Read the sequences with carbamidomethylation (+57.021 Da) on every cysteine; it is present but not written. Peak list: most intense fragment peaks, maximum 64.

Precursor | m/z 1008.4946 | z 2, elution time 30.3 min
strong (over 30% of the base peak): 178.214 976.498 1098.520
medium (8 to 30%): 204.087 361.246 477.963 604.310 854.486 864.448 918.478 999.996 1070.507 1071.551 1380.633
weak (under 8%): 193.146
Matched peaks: y_3 +TLK (361.246), y_8 (918.478), b_10 (1098.520), b_13 +PGQ (1380.633), p-64^2 (976.498), p-17^2 (999.996)
Peptide matches:
  SGQSEDRQPLPGQQM(ox)TLK	60%
  other	40%
Precursor neutral mass: 2014.975 Da

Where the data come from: The biological source of the sample is Macaca mulatta. Aged female rhesus monkeys received a cortical injury to the hand area of primary motor cortex and were given intravenous vehicle (PBS) or mesenchymal stromal cell-derived extracellular vesicles; brain tissue, CSF and plasma proteomes were profiled over time. These runs are depleted plasma collected 14 days after injury, before the second infusion, from six monkeys. The sample: material: depleted plasma; health: cortical injury of primary motor cortex; time: 14 days after injury (before second infusion). Protein cleavage by trypsin. Mass spectrometer Orbitrap Fusion Lumos, fragmentation HCD.